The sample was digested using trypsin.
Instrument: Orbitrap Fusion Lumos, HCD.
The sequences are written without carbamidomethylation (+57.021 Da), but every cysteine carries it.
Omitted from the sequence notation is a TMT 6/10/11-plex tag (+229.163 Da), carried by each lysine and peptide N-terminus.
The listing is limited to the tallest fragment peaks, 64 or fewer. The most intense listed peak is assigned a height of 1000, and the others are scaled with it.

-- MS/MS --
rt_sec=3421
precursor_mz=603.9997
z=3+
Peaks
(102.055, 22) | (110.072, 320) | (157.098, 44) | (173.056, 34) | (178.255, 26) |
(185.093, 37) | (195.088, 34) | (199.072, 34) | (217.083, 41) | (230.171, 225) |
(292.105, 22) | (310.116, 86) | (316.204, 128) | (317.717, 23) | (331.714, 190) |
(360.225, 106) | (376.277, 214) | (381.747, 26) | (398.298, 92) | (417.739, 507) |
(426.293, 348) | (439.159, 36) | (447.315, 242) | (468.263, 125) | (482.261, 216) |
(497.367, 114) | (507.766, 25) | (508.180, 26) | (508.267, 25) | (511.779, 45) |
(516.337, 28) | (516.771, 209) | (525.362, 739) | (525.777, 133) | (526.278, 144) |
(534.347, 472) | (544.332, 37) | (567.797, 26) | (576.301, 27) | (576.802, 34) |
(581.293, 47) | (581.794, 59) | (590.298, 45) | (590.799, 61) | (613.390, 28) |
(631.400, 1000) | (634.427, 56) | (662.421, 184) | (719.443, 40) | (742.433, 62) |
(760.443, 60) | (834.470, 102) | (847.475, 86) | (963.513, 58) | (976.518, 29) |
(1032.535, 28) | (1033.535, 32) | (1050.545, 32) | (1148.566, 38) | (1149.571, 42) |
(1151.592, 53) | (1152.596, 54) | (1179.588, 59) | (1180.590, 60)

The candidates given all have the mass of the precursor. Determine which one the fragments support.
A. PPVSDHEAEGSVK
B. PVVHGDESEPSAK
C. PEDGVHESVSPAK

Choice B (PVVHGDESEPSAK). Number of matched b and y ions: 1 for A, 23 for B and 6 for C.

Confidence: 0.99
What each peak is: 102.055 -> Imm-E, 110.072 -> Imm-H, 157.098 -> int PS-CO, 173.056 -> int GD, 185.093 -> int PS, 195.088 -> int HG, 199.072 -> int ES-H2O, 217.083 -> int ES, 230.171 -> whole tag, 310.116 -> int HGD, 316.204 -> y4^2, 331.714 -> b4^2, 360.225 -> b5^2, 376.277 -> y1, 398.298 -> a2, 417.739 -> b6^2, 426.293 -> b2, 439.159 -> int HGDE, 447.315 -> y2, 482.261 -> b7^2, 497.367 -> a3, 516.337 -> y3-H2O, 516.771 -> b8-H2O^2, 525.362 -> b3, 525.777 -> b8^2, 526.278 -> b8^2 M+1, 534.347 -> y3, 581.293 -> b9-H2O^2, 581.794 -> b9-H2O^2 M+1, 590.298 -> b9^2, 590.799 -> b9^2 M+1, 613.390 -> y4-H2O, 631.400 -> y4, 634.427 -> a4, 662.421 -> b4, 719.443 -> b5, 742.433 -> y5-H2O, 760.443 -> y5, 834.470 -> b6, 847.475 -> y6, 963.513 -> b7, 976.518 -> y7, 1032.535 -> b8-H2O, 1033.535 -> b8-H2O M+1, 1050.545 -> b8, 1148.566 -> y9, 1149.571 -> y9 M+1, 1151.592 -> a9, 1152.596 -> a9 M+1, 1179.588 -> b9, 1180.590 -> b9 M+1